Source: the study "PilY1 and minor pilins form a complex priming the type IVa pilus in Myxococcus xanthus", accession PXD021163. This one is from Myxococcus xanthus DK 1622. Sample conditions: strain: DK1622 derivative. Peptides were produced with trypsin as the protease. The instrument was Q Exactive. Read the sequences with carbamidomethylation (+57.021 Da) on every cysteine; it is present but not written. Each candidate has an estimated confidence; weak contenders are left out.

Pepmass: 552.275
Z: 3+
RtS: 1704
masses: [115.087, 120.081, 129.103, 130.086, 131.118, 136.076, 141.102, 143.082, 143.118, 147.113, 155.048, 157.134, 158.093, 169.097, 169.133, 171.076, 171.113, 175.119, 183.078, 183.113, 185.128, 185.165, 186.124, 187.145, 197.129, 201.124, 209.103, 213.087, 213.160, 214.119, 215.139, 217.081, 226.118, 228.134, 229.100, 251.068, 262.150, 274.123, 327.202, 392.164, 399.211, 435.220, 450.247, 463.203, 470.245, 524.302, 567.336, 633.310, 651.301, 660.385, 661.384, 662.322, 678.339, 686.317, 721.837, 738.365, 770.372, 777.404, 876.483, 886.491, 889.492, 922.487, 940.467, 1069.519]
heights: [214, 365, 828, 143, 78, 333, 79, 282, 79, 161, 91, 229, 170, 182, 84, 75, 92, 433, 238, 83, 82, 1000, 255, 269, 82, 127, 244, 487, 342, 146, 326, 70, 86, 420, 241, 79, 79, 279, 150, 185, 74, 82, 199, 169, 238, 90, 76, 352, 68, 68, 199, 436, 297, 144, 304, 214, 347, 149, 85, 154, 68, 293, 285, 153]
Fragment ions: y_1 175.119, y_2 262.150, y_3 399.211, y_4 470.245, y_5 633.310, y_6 770.372, y_8 940.467, y_9 1069.519, y_12^2 686.317, y_13^2 721.837, b_2 213.160, y_1-NH3 158.093, a_2 185.165, int(AAA) 214.119, imm Y 136.076
Best hit: IVAAACEGLHYAHSR
Estimated confidence: secure
Chemical formula: C71H111N23O21S
Theoretical neutral mass: 1653.8046 Da
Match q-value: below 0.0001
Protein match: Serine/threonine protein kinase (MXAN_2586, Q1D968)
Protein's organism: Myxococcus xanthus
Observed mass: 1653.803 Da